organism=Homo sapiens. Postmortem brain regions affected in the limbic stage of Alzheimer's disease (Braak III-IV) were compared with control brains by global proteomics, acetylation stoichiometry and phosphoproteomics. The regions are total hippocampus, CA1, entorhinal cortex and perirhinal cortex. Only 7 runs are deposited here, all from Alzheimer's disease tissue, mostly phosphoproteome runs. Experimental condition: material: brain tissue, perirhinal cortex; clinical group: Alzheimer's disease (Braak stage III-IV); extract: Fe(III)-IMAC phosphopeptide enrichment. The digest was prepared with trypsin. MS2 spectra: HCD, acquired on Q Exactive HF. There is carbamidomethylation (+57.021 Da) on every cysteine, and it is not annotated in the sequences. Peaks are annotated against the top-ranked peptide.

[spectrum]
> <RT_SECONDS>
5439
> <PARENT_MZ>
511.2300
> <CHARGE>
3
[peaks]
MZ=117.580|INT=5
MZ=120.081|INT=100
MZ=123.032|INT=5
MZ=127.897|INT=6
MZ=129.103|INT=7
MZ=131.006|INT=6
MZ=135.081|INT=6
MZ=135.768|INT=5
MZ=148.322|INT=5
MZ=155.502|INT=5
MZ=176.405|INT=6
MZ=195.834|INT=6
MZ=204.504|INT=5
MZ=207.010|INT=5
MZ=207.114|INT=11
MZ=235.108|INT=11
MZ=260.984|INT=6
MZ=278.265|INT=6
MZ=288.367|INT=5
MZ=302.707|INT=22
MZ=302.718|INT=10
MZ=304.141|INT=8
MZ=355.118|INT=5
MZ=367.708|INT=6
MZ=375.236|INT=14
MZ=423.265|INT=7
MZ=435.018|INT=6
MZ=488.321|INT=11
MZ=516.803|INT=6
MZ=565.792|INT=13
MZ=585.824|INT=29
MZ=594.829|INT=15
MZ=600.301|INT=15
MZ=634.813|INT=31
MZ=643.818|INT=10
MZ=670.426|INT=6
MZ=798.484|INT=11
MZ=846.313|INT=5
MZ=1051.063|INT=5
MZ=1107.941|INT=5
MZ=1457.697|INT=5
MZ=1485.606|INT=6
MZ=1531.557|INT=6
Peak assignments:
375.24 y_3+ +SIR
488.32 y_4+ +L
565.79 y_9++
235.11 b_2+ +FS
670.43 y_6-H3PO4+
798.48 y_7-H3PO4+
516.80 y_9-H3PO4++
600.30 y_10-H3PO4++
643.82 y_11-H3PO4++
207.11 a_2+
120.08 imm F
ID: FSS(ph)PHQS(ph)LLSIR (99%)
Formula: C61H100N18O24P2; Calculated monoisotopic mass: 1530.6633 Da; Precursor mass error: +3.2 ppm; Matched intensity: 44%; Cleavages seen: 4 of 11; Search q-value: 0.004; Taxon: Homo sapiens